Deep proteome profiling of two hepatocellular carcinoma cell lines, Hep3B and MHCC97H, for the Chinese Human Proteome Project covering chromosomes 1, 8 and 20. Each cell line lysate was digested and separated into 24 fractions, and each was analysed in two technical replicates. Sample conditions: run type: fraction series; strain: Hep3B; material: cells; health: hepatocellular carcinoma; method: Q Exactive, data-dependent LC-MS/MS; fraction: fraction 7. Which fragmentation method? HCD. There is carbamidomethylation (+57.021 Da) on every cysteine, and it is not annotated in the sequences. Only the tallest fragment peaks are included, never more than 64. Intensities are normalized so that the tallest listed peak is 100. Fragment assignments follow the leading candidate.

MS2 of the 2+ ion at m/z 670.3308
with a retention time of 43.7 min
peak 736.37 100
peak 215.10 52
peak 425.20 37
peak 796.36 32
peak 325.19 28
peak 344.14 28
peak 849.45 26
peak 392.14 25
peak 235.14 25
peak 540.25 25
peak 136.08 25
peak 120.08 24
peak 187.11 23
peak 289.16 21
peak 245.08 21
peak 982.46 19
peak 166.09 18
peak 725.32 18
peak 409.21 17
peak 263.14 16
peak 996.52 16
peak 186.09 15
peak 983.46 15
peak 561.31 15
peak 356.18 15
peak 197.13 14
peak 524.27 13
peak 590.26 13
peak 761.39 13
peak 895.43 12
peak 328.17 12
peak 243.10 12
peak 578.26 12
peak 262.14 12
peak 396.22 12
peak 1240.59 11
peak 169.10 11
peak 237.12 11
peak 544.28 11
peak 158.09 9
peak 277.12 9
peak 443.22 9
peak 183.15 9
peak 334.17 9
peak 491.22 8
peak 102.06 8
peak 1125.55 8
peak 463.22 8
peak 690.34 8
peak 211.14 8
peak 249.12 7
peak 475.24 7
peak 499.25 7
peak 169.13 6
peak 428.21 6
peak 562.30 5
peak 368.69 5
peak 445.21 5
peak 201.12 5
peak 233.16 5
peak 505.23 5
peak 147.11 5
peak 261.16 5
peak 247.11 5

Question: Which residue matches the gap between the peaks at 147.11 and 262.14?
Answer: The two peaks differ by 115.03; this matches aspartate (D), residue mass 115.03.

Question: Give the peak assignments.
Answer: 147.11 -> y1; 262.14 -> y2; 409.21 -> y3; 540.25 -> y4; 736.37 -> y6; 368.69 -> y6^2; 849.45 -> y7; 996.52 -> y8; 1240.59 -> y10; 215.10 -> b2; 344.14 -> b3; 491.22 -> b4; 187.11 -> a2; 463.22 -> a4; 328.17 -> internal-PVM; 392.14 -> internal-DEF; 475.24 -> internal-PVMF; 505.23 -> internal-DEFL; 590.26 -> internal-PVMFD; 102.06 -> imm E; 120.08 -> imm F

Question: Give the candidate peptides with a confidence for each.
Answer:
1) VDEFLPVMFDK | 99%

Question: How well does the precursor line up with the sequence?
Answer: theoretical_mz=670.3338; error=-4.4 ppm.

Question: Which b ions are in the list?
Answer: b2, b3 and b4.